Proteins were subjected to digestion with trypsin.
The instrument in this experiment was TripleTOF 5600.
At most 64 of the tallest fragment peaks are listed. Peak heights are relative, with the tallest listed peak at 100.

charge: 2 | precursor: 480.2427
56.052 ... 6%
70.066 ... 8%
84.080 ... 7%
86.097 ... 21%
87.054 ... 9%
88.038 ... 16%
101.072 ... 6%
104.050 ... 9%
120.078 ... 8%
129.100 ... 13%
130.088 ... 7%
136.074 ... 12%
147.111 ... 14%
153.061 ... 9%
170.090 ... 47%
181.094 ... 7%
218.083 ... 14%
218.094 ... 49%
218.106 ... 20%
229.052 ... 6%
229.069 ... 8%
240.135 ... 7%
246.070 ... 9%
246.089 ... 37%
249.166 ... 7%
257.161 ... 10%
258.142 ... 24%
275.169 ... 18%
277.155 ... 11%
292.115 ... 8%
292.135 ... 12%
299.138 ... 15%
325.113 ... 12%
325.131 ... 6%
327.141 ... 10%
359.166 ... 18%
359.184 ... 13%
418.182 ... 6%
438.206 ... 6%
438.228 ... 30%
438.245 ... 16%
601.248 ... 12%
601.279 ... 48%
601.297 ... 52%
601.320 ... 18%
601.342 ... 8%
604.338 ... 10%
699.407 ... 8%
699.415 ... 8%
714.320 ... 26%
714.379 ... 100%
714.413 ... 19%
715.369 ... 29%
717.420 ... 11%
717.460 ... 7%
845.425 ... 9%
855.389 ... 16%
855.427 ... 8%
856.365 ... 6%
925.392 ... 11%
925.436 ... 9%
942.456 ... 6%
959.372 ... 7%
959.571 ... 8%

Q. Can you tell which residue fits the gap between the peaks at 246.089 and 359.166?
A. The gap amounts to 113.077; the matching residue is leucine or isoleucine (L/I) at residue mass 113.084.

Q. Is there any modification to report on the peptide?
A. No modification to report.

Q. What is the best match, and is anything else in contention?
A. NMLYYQK
Assignment confidence: 99%

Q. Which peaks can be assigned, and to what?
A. 147.111 y1, 275.169 y2, 438.228 y3, 601.297 y4, 714.379 y5, 845.425 y6, 246.089 b2, 359.166 b3, 129.100 y1-H2O, 130.088 y1-NH3, 257.161 y2-H2O, 258.142 y2-NH3, 229.069 b2-NH3, 87.054 a1, 218.094 a2, 277.155 internal LY, 84.080 immonium K-NH3, 86.097 immonium L/I, 101.072 immonium Q, 104.050 immonium M, 136.074 immonium Y

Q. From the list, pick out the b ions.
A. b2 and b3.

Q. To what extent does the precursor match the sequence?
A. We calculate m/z 480.2364, so the error is +13.1 ppm.

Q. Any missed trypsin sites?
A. The peptide contains none.

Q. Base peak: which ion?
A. Peak at m/z 714.379, assigned y5: the last 5 residues (LYYQK), charge 1+.